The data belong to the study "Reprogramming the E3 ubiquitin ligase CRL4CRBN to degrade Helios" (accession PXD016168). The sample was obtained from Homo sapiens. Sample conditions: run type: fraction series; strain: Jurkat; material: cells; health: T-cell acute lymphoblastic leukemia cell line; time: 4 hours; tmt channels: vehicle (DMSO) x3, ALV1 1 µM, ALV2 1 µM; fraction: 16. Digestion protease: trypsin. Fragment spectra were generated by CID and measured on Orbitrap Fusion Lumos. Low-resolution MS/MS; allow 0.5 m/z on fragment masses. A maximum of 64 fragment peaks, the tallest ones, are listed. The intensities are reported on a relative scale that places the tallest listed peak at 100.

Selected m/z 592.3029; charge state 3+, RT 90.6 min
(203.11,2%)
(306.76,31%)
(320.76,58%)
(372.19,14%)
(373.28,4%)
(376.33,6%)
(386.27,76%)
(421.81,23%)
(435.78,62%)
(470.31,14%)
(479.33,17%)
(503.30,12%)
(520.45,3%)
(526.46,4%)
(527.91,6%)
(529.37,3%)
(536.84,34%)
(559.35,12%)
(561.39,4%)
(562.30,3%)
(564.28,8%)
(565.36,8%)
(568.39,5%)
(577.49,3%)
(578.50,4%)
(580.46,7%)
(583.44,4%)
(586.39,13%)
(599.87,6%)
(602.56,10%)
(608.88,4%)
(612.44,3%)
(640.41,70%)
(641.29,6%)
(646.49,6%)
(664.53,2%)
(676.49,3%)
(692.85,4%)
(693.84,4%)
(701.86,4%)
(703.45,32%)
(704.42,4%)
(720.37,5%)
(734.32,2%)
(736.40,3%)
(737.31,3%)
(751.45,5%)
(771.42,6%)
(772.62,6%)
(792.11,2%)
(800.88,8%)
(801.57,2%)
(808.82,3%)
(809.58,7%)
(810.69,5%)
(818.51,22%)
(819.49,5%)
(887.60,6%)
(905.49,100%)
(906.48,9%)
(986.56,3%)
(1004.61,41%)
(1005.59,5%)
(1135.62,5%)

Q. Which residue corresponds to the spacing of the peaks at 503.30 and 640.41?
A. The difference is 137.11, which corresponds to histidine (H), residue mass 137.06.

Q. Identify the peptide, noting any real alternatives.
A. (+229.16)-IC(+57.02)HMVSDGSWVVR, 99%

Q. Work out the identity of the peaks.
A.
| m/z | ion |
|---|---|
| 559.35 | y4 |
| 646.49 | y5 |
| 703.45 | y6 |
| 818.51 | y7 |
| 905.49 | y8 |
| 1004.61 | y9 |
| 1135.62 | y10 |
| 568.39 | y10++ |
| 503.30 | b2 |
| 640.41 | b3 |
| 320.76 | b3++ |
| 771.42 | b4 |
| 386.27 | b4++ |
| 435.78 | b5++ |
| 479.33 | b6++ |
| 536.84 | b7++ |
| 565.36 | b8++ |
| 608.88 | b9++ |
| 701.86 | b10++ |
| 751.45 | b11++ |
| 800.88 | b12++ |
| 986.56 | y9-H2O |
| 470.31 | b6-H2O++ |
| 612.44 | a3 |
| 586.39 | precursor-H2O+++ |
| 641.29 | b3 isotope |
| 704.42 | y6 isotope |
| 819.49 | y7 isotope |
| 906.48 | y8 isotope |
| 1005.59 | y9 isotope |